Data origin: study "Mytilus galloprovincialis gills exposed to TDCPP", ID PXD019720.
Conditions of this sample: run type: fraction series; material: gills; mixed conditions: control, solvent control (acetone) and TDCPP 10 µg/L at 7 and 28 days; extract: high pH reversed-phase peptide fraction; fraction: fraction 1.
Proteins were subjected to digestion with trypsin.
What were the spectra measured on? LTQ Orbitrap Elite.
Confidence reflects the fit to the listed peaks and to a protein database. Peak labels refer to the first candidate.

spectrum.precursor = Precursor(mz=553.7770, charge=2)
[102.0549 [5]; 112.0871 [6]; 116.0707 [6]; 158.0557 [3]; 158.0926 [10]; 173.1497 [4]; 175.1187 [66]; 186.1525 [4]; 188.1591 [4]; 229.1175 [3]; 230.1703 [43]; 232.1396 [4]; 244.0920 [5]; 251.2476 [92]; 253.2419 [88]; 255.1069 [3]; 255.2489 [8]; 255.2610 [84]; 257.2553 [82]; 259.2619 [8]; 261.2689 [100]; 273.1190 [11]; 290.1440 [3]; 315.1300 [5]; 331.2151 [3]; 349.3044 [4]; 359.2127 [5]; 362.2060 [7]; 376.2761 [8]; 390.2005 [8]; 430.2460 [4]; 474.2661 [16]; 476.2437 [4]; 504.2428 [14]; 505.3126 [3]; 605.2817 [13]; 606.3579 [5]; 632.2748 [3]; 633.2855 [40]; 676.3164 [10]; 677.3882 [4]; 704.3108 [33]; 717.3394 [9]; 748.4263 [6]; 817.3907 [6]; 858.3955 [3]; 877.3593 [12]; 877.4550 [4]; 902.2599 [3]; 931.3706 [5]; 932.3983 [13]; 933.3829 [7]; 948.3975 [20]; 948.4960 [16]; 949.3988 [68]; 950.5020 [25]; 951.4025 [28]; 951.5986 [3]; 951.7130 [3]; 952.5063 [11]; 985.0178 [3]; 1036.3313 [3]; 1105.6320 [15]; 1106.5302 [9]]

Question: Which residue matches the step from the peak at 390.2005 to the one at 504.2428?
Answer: Difference 114.0423, in line with asparagine (N) (residue mass 114.0429).

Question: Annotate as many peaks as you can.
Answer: 175.1187 y(1), 290.1440 y(2), 474.2661 y(4), 390.2005 b(1), 504.2428 b(2), 633.2855 b(3), 158.0926 y(1)-NH3, 273.1190 y(2)-NH3, 362.2060 a(1), 476.2437 a(2), 315.1300 internal-NEA, 102.0549 immonium E, 112.0871 immonium R-NH3, 230.1703 intact tag

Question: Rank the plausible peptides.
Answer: (+229.16)-C(+57.02)NEALDR
ID confidence: high, 99%

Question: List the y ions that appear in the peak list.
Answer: y1, y2 and y4.

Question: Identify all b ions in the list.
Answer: b1, b2 and b3.

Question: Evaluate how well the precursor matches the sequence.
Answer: Error +0.5 ppm vs. calculated m/z 553.7767.